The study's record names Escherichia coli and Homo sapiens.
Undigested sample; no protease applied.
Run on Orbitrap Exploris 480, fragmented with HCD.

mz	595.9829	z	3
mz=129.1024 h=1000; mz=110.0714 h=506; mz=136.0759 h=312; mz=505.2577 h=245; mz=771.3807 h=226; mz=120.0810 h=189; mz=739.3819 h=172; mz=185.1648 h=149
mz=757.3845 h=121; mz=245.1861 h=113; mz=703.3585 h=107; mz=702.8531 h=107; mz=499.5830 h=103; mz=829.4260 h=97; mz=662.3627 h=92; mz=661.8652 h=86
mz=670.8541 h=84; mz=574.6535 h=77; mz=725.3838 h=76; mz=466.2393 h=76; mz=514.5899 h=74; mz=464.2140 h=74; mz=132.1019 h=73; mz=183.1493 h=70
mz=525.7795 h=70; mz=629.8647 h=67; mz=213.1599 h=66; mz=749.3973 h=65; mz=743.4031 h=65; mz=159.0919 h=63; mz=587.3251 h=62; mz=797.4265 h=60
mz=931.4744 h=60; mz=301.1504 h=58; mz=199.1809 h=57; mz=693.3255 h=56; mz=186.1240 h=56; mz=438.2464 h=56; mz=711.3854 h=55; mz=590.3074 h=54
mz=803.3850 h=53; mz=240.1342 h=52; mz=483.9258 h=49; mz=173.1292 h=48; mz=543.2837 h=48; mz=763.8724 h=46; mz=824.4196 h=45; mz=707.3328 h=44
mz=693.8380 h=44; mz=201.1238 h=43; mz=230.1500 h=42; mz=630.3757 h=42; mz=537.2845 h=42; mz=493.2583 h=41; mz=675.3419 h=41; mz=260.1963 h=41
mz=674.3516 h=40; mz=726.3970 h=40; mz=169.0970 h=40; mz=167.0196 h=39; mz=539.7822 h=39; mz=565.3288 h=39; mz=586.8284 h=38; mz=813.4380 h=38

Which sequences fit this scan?
KGDYPLEAVRM[+15.9949]QHLI
Probability: 0.99

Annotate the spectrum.
Imm-H (110.0714); y1 (132.1019); Imm-Y (136.0759); b2-17 (169.0970); b2 (186.1240); y2 (245.1861); b3 (301.1504); b4 (464.2140); precursor-64(3+) (574.6535); precursor-17(3+) (590.3074); y11-64(2+) (629.8647); y11(2+) (661.8652); y11(2+) isotope (662.3627); b6 (674.3516); b12(2+) (702.8531); b12(2+) isotope (703.3585); y12(2+) (743.4031); b13(2+) (771.3807); y14-64(2+) (797.4265); y6 (813.4380); y14(2+) (829.4260)

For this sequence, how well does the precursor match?
Error in ppm: +1.4 (calculated m/z 595.9821).

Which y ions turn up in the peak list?
y1, y2, y6, y11, y12 and y14.

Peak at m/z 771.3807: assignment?
What appears at m/z 771.3807 is b13(2+), namely the first 13 residues (KGDYPLEAVRMQH), charge 2+.

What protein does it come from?
Pyruvate kinase PKM (PKM, P14618, Homo sapiens), residues 367 to 381.